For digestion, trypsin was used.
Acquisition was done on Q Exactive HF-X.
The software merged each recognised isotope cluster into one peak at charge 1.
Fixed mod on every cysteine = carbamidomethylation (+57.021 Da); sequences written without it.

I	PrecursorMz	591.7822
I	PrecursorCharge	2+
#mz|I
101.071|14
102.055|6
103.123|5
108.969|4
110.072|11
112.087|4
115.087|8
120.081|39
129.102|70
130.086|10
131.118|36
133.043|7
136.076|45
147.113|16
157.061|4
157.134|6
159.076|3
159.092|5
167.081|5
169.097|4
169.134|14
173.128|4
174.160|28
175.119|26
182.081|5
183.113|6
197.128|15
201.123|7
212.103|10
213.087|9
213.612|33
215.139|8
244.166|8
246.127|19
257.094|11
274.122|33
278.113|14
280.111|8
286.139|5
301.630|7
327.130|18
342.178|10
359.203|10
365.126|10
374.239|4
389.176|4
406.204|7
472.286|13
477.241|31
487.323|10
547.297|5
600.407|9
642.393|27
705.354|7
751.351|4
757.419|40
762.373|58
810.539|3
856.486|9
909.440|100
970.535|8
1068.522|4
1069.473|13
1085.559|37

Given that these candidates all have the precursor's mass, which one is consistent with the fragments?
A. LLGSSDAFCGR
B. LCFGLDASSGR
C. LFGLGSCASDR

Option B, LCFGLDASSGR.

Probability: 99%
Annotation: 112.087 = imm. R-NH3, 120.081 = imm. F, 133.043 = imm. C(cam), 175.119 = y1, 246.127 = a2, 274.122 = b2, 286.139 = internal GLD, 365.126 = internal CFG, 389.176 = y4-NH3, 406.204 = y4, 477.241 = y5, 705.354 = y7, 762.373 = y8, 909.440 = y9, 1069.473 = y10